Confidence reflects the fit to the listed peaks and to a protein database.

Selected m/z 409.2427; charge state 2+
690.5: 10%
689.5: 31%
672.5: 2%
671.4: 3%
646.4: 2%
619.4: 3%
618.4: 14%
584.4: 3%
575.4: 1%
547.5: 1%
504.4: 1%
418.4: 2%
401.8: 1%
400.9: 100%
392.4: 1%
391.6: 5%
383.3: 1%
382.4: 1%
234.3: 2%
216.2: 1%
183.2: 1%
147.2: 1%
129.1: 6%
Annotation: 689.5 (y7), 618.4 (y6), 690.5 (y7 M+1), 129.1 (y1-18), 619.4 (y6 M+1), 584.4 (b6), 234.3 (y2), 183.2 (b2-17), 147.2 (y1)
Best match: KAAEALSK - firm
PTMs: none
Theoretical neutral mass: 816.4705 Da
Error: +0.4 ppm
Bond coverage: 4 of 7
Neutral mass: 816.471 Da
Order taken from the database: A3-L6

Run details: The sample was prepared from Clostridioides difficile 050-P50-2011. Recorded for this sample: material: cells (cytoplasmic proteome); genotype: wild type; treatment: high iron; dose: 15 µM iron; time: exponential growth phase; medium: Clostridium difficile minimal medium (CDMM). Protein digestion was performed with trypsin. MS instrument: LTQ Orbitrap Elite | fragmentation: CID. MS2 resolution: low (0.5 m/z tolerance).